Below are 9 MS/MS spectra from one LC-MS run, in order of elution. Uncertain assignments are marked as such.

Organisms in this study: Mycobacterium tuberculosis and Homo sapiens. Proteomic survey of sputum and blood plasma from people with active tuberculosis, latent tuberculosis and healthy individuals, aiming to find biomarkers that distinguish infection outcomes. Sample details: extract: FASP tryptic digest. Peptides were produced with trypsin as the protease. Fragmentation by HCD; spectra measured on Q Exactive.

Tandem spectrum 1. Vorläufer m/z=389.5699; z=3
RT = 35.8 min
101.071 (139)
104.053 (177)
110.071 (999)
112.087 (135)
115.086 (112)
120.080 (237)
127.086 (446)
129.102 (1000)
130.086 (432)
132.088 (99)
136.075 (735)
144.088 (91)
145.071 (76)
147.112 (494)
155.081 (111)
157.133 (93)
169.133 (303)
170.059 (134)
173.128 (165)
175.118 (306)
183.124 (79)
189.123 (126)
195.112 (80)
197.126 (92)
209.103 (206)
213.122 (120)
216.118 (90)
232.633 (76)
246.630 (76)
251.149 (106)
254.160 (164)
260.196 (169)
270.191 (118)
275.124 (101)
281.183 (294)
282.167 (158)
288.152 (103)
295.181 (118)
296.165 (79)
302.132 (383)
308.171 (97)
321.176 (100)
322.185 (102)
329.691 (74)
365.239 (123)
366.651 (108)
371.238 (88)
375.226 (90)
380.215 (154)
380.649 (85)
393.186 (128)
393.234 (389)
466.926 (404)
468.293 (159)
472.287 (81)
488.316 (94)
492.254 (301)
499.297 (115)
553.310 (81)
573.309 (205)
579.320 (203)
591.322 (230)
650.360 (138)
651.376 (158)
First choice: RLTQTVAHLK - secure, 99%
Chemical formula: C51H91N17O14; Protein match: Ubiquitin-like protein ISG15 (ISG15, P05161)
Peaks accounted for: 129.102 y1-H2O; 110.071 H immonium; 147.112 y1; 127.086 b2-NH3^2; 130.086 y1-NH3; 260.196 y2; 468.293 y4; 651.376 y6-NH3; 101.071 Q immonium; 112.087 R-NH3 immonium; 270.191 b2; 499.297 b4; 322.185 internal AHL; 308.171 internal VAH; 371.238 b3

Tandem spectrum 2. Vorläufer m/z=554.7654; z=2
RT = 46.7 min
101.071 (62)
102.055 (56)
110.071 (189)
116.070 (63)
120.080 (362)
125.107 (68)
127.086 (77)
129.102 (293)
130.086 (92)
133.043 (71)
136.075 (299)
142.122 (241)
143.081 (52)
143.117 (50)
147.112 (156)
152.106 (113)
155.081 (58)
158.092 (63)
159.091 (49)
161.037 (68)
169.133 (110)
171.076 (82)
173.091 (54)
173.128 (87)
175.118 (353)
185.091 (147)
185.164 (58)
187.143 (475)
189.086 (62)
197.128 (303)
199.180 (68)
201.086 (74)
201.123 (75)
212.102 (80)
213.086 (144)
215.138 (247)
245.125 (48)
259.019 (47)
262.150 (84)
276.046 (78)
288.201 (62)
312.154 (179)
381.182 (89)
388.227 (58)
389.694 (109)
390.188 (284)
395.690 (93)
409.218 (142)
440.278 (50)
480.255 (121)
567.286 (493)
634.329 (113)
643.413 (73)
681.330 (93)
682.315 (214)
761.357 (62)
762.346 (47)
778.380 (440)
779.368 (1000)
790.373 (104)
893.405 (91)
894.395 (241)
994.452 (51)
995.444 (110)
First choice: LTDPN(deam)SAFSR - secure, 98%
Chemical formula: C47H73N13O18; Protein match: Mucin-5B (MUC5B, Q9HC84)
Peaks accounted for: 779.368 y7; 567.286 y5; 187.143 a2; 120.080 F immonium; 175.118 y1; 197.128 b2-H2O; 390.188 y7^2; 215.138 b2; 894.395 y8; 682.315 y6; 312.154 b3-H2O; 185.091 internal DP-CO; 213.086 internal DP; 409.218 y3; 480.255 y4; 995.444 y9; 381.182 y7-H2O^2; 262.150 y2; 158.092 y1-NH3; 761.357 y7-H2O; 245.125 y2-NH3; 762.346 y7-NH3

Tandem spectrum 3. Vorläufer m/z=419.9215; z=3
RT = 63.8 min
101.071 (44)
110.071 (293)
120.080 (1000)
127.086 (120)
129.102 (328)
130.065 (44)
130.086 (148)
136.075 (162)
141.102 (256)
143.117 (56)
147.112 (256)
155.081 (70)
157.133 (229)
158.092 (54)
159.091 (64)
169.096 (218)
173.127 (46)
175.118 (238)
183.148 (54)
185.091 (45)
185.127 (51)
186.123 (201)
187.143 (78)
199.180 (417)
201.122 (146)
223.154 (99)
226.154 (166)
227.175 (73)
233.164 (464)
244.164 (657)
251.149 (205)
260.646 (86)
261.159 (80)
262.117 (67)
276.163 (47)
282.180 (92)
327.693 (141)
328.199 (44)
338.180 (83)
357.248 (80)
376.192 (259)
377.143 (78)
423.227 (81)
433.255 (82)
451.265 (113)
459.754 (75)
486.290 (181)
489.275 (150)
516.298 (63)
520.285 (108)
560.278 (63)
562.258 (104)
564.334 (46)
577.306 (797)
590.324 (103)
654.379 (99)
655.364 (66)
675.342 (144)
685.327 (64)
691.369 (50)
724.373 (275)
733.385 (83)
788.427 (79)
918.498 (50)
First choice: IIIK(cam)NFDIPK - probable, 85%
Chemical formula: C60H100N14O15; Protein match: Prolactin-inducible protein (PIP, P12273)
Peaks accounted for: 120.080 F immonium; 244.164 y2; 199.180 a2; 129.102 y1-H2O; 147.112 y1; 226.154 y2-H2O; 130.086 y1-NH3; 562.258 internal K(cam)NFD; 733.385 y6; 357.248 y3; 377.143 internal NFD; 459.754 y7^2; 227.175 b2; 516.298 y8^2; 918.498 y7

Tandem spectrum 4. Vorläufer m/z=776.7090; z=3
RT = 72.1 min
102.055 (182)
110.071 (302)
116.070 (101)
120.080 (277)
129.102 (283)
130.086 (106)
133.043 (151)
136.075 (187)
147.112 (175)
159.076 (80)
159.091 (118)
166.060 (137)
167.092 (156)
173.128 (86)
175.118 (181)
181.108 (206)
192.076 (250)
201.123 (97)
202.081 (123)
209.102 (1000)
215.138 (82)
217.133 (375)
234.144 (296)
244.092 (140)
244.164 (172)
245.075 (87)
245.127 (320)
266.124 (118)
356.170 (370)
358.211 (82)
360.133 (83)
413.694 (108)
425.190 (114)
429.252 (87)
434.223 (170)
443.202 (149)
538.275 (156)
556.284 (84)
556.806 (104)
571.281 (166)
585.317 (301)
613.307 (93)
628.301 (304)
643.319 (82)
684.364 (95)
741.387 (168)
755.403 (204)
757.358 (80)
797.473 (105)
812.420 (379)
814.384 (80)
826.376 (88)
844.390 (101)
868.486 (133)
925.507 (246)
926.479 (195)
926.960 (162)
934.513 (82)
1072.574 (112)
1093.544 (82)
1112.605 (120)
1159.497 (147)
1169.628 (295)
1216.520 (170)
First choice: AHFSISNSAEDPFIAIH(cam)AESK - favoured, 70%
Peaks accounted for: 209.102 b2; 812.420 y7; 217.133 internal PF-CO; 356.170 b3; 245.127 internal PF; 628.301 y5; 110.071 H immonium; 585.317 y10^2; 234.144 y2; 1169.628 y10; 129.102 y1-H2O; 120.080 F immonium; 925.507 y8; 181.108 a2; 102.055 E immonium; 147.112 y1; 434.223 y4; 741.387 y6; 538.275 b5-H2O; 443.202 b4; 1159.497 b11; 202.081 internal SN; 266.124 internal H(cam)A; 425.190 b4-H2O; 1072.574 y9; 413.694 b8-H2O^2; 130.086 y1-NH3; 844.390 b8; 201.123 internal SI; 826.376 b8-H2O; 245.075 internal ED; 173.128 internal SI-CO; 556.284 b5; 358.211 internal PFI; 643.319 b6; 757.358 b7; 159.076 internal SA

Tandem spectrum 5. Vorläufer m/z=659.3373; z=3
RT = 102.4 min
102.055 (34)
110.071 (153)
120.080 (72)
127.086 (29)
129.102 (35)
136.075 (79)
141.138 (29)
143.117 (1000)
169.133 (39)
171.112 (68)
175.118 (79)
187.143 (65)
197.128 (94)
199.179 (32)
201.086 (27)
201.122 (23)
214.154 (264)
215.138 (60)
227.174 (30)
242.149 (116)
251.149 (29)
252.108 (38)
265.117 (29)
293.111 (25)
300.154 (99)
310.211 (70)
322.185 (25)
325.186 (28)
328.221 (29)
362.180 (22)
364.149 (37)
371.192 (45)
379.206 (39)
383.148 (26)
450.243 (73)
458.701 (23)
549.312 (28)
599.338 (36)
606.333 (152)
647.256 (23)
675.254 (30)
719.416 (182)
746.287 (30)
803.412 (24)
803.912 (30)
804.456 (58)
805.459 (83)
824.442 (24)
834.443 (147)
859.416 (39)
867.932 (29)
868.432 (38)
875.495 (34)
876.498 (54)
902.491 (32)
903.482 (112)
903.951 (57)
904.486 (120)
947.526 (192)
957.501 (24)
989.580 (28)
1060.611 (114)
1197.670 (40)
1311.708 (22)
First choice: (cam)-IAEYMNHLIDIGVAGFR - probable, 90%
Chemical formula: C89H138N24O25S
Peaks accounted for: 143.117 a1; 214.154 a2; 947.526 y9; 719.416 y7; 110.071 H immonium; 606.333 y6; 834.443 y8; 242.149 b2; 1060.611 y10; 175.118 y1; 136.075 Y immonium; 450.243 y4; 120.080 F immonium; 171.112 b1; 371.192 b3; 1197.670 y11; 859.416 y15-NH3^2; 379.206 y3; 252.108 internal NH; 868.432 y15^2 isotope; 364.149 internal AEY; 599.338 y11^2; 102.055 E immonium; 199.179 internal LI-CO; 803.912 y14^2 isotope; 227.174 internal LI; 265.117 internal EY-CO; 251.149 internal HL; 867.932 y15^2; 549.312 y5; 201.086 internal AE; 383.148 internal MNH; 293.111 internal EY; 322.185 y2; 803.412 y14^2; 458.701 b7^2; 1311.708 y12; 362.180 y3-NH3

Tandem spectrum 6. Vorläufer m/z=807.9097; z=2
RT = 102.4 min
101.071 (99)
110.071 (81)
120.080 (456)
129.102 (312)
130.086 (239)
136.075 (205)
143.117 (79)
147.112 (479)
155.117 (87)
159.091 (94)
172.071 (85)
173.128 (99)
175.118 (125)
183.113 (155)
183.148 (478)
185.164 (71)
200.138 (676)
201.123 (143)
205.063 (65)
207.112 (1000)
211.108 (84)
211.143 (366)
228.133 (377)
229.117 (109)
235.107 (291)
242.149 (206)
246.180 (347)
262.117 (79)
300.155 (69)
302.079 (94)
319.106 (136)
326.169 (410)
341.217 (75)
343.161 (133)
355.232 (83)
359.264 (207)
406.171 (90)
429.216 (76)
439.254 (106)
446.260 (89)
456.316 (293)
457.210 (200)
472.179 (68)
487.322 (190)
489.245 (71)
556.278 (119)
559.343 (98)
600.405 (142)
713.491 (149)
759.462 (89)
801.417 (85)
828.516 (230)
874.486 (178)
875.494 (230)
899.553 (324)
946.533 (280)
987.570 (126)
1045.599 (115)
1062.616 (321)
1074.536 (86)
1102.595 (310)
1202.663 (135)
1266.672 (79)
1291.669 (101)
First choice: SFNGM(ox)YADLLQLVK - secure, 99%
Chemical formula: C73H115N17O22S; Protein match: BPI fold-containing family B member 1 (BPIFB1, Q8TDL5)
Peaks accounted for: 207.112 a2; 147.112 y1; 120.080 F immonium; 246.180 y2; 899.553 y8; 1062.616 y9; 129.102 y1-H2O; 235.107 b2; 130.086 y1-NH3; 828.516 y7; 359.264 y3; 136.075 Y immonium; 487.322 y4; 713.491 y6; 600.405 y5; 319.106 internal NGM(ox); 101.071 Q immonium; 406.171 b4; 355.232 internal LLQ; 1266.672 y11; 341.217 internal QLV; 300.155 internal ADL

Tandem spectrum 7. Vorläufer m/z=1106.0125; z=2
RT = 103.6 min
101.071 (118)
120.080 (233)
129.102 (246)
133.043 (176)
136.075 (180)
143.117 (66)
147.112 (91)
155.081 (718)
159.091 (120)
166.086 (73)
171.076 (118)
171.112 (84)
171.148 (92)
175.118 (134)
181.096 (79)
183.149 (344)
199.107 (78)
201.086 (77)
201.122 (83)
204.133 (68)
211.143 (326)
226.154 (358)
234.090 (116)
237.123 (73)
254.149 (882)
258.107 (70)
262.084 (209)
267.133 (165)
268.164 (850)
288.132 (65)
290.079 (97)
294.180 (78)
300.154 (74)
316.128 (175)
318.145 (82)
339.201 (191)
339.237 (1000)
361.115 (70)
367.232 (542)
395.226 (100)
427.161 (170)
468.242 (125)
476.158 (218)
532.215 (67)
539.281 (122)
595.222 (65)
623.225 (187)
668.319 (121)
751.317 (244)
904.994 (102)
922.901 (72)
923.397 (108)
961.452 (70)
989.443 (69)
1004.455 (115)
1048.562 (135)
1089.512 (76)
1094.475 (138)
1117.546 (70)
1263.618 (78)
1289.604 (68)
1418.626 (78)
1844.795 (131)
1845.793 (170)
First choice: IPGVPW(diox)C(cam)FKPLQEAEC(cam)TF - uncertain, 40%
Peaks accounted for: 339.237 a4; 254.149 internal PGV; 268.164 b3; 367.232 b4; 183.149 a2; 211.143 b2; 751.317 internal PW(diox)C(cam)FK; 120.080 F immonium; 476.158 internal PW(diox)C(cam); 339.201 internal PLQ; 623.225 internal PW(diox)C(cam)F; 133.043 C(cam) immonium; 427.161 y3; 1845.793 y14 isotope; 267.133 y2; 1094.475 y9; 1844.795 y14; 468.242 internal PLQE; 539.281 internal PLQEA; 668.319 internal PLQEAE; 159.091 W immonium; 101.071 Q immonium; 923.397 y14^2 isotope; 166.086 y1; 922.901 y14^2; 1117.546 b9; 961.452 a8; 361.115 internal AEC(cam); 989.443 b8

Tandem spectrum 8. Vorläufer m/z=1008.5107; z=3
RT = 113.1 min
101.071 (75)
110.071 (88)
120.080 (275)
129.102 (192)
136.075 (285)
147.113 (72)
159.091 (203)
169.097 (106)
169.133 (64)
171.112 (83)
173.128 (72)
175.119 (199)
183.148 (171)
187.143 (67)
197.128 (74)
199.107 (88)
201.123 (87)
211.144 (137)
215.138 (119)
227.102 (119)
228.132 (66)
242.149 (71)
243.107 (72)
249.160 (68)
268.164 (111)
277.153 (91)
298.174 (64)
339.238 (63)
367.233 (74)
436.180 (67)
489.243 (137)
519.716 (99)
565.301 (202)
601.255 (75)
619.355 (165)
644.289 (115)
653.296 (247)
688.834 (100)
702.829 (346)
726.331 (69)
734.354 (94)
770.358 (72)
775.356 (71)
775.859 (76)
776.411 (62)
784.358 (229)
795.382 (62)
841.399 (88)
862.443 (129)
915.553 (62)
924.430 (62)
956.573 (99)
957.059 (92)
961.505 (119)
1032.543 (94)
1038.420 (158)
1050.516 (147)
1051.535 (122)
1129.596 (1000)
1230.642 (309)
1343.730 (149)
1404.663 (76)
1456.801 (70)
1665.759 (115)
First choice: TPEC(cam)PSHTQPLGVYLLTPAVQDLW(diox)LR - probable, 85%
Chemical formula: C136H211N35O41S
Peaks accounted for: 1129.596 y9; 702.829 b13^2; 1230.642 y10; 136.075 Y immonium; 653.296 b12^2; 784.358 b14^2; 159.091 W immonium; 565.301 y9^2; 175.119 y1; 183.148 internal PL-CO; 619.355 y4; 1038.420 b9; 1343.730 y11; 211.144 internal PL; 489.243 y3-NH3; 862.443 y6; 215.138 internal LT; 227.102 internal PE; 961.505 y7; 644.289 b12-H2O^2; 268.164 internal PLG; 169.097 internal PA; 519.716 b9^2; 1032.543 y8; 277.153 internal YL; 110.071 H immonium; 199.107 b2; 171.112 a2; 1404.663 b13; 775.859 b14-H2O^2 isotope; 101.071 Q immonium; 367.233 internal PLGV; 197.128 internal LT-H2O; 775.356 b14-H2O^2; 1456.801 y12; 249.160 internal YL-CO; 187.143 internal LT-CO; 228.132 internal VQ

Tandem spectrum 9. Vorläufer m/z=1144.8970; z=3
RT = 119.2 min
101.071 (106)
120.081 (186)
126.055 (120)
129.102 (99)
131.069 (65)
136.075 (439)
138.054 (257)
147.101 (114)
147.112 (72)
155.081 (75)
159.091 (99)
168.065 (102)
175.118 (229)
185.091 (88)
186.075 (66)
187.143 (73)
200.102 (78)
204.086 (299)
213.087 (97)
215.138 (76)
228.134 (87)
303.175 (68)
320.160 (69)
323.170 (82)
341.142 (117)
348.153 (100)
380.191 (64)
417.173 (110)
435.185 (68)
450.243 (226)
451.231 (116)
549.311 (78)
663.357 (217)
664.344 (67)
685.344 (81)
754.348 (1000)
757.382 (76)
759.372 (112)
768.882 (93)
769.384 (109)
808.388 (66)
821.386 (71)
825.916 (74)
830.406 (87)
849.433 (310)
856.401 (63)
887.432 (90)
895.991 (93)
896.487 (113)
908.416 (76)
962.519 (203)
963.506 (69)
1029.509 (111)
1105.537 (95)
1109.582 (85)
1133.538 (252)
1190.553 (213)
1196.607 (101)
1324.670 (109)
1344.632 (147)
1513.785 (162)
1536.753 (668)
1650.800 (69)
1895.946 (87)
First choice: no peptide assigned